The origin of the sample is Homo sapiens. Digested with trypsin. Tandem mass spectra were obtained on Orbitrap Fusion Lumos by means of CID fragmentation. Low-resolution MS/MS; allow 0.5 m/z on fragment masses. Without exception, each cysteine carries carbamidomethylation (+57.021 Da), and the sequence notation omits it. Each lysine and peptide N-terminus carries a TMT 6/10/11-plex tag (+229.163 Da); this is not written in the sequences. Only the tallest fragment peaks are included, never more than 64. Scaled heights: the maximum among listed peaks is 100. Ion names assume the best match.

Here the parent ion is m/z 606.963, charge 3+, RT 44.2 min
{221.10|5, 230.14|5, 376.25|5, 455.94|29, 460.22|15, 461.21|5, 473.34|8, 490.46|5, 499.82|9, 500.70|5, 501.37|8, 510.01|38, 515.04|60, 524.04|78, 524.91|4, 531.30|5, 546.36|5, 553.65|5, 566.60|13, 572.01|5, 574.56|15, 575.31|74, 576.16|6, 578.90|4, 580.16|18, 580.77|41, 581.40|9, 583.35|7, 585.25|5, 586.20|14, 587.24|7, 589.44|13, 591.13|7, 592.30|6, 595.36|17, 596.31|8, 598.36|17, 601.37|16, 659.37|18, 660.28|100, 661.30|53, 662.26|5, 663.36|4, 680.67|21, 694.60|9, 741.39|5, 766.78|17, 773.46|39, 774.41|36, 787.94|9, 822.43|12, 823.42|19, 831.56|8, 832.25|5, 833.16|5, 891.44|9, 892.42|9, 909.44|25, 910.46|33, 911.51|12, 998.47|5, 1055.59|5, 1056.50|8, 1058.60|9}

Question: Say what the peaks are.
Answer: {"y(4)": 546.36, "y(6) +GG": 660.28, "y(7) +L": 773.46, "y(8) +H": 910.46, "y(8)++": 455.94, "y(12)++": 680.67, "b(2) +DD": 460.22, "b(3) +A": 531.30, "b(4) +Q": 659.37, "b(5) +Y": 822.43, "b(6) +S": 909.44, "b(7)++ +H": 524.04, "b(8)++ +L": 580.16, "b(11)++ +GGN": 694.60, "y(5)-H2O": 585.25, "y(5)-NH3": 586.20, "b(6)-H2O": 891.44, "b(2) M+1": 461.21, "y(5)-NH3 M+1": 587.24, "y(6) M+1": 661.30, "y(8) M+1": 911.51}

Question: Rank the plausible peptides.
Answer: DDAQYSHLGGNWAR
Reliability: high, 99%
Could also be: none in contention

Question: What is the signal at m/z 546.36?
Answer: What appears at m/z 546.36 is y(4), namely the last 4 residues (NWAR), charge 1+.